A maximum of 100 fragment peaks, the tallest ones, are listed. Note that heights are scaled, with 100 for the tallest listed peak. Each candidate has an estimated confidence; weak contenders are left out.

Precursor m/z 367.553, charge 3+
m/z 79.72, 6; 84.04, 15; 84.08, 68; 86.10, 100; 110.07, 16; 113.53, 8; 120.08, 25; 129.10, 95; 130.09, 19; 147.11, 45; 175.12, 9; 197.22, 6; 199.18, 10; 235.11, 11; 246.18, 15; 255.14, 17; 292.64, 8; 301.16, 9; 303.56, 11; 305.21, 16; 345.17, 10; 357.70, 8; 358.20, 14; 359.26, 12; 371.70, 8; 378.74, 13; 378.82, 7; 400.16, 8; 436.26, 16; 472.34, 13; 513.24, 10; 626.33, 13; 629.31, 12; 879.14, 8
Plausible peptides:
* TKDFHLIVK [99%]
Modifications: none; Formula: C52H85N13O13; Monoisotopic mass: 1099.6390 Da; Matched intensity: 74%; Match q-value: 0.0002; Stretches of unproven order: T1-K2
Labelled peaks: 147.11 y1 +K | 246.18 y2 +V | 359.26 y3 +I | 472.34 y4 +L | 305.21 y5++ +H | 378.74 y6++ +F | 436.26 y7++ +D | 345.17 b3 +TKD | 629.31 b5 +FH | 371.70 b6++ +L | 129.10 y1-H2O | 130.09 y1-NH3 | 400.16 int. DFH | 84.08 immonium K-NH3 | 86.10 immonium L/I | 110.07 immonium H | 120.08 immonium F

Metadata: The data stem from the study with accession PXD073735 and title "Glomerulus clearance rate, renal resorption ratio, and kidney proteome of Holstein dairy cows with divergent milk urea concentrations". The origin of the sample is Bos taurus. Recorded for this sample: strain: German Holstein; material: kidney cortex and medulla; medium: total mixed ration, 15% crude protein. Proteins were digested with trypsin. The measurements were made on Q Exactive HF.